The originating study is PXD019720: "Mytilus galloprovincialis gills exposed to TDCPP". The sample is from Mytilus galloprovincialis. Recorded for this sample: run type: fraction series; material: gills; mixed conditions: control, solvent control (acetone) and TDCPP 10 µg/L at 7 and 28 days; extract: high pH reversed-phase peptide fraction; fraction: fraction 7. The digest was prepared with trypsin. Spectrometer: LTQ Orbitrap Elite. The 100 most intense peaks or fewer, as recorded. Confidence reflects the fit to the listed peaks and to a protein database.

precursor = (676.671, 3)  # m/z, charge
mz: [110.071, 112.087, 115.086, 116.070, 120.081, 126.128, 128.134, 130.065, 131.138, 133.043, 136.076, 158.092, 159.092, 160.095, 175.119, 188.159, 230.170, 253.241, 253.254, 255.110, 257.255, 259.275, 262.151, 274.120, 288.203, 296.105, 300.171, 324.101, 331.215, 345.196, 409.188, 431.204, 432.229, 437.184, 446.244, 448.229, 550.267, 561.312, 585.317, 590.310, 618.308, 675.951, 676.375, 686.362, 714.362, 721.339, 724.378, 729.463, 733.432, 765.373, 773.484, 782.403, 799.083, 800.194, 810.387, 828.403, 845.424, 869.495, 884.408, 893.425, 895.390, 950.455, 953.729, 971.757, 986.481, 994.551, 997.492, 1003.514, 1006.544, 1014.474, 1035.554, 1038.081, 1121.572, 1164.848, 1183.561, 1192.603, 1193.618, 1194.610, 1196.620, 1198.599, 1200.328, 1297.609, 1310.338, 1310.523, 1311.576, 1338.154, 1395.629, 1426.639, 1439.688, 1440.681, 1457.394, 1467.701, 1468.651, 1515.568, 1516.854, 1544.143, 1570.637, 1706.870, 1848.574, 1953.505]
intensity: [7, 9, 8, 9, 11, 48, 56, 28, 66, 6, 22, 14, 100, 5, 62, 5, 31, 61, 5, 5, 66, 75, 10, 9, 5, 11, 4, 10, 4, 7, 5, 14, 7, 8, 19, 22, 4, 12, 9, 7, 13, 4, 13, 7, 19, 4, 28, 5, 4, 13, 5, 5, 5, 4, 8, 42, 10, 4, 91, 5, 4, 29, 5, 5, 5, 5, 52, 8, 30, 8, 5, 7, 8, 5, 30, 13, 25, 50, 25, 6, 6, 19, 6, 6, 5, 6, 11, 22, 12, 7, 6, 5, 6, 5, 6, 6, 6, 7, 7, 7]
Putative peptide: (+229.16)-TDRENWLC(+57.02)YIWSR (secure, 99%)
PTMs: a TMT 6/10/11-plex tag on the N-terminus and carbamidomethylation on C8
Monoisotopic mass: 2026.9886 Da
Share of listed intensity explained: 55%
Bonds covered: 12 of 12
Protein match: Metalloendopeptidase (MGAL_10B038792, A0A8B6CNH6)
Neutral mass: 2026.991 Da
Residues the ladder does not order: none
Peak labels:
| m/z | ion |
|---|---|
| 112.087 | immonium R-17 |
| 126.128 | tag reporter |
| 128.134 | tag reporter |
| 131.138 | tag reporter |
| 133.043 | immonium C(cam) |
| 136.076 | immonium Y |
| 158.092 | y1-17 |
| 159.092 | immonium W |
| 160.095 | immonium W isotope |
| 175.119 | y1 |
| 230.170 | intact tag |
| 262.151 | y2 |
| 274.120 | int LC(+57.02) |
| 296.105 | int C(+57.02)Y-28 |
| 300.171 | int WL |
| 324.101 | int C(+57.02)Y |
| 331.215 | b1 |
| 431.204 | y3-17 |
| 437.184 | int LC(+57.02)Y |
| 446.244 | b2 |
| 448.229 | y3 |
| 550.267 | int LC(+57.02)YI |
| 561.312 | y4 |
| 585.317 | b3-17 |
| 714.362 | b4-17 |
| 724.378 | y5 |
| 828.403 | b5-17 |
| 845.424 | b5 |
| 884.408 | y6 |
| 997.492 | y7 |
| 1014.474 | b6-17 |
| 1183.561 | y8 |
| 1297.609 | y9 |
| 1426.639 | y10 |
| 1439.688 | a9 |
| 1440.681 | a9 isotope |
| 1467.701 | b9 |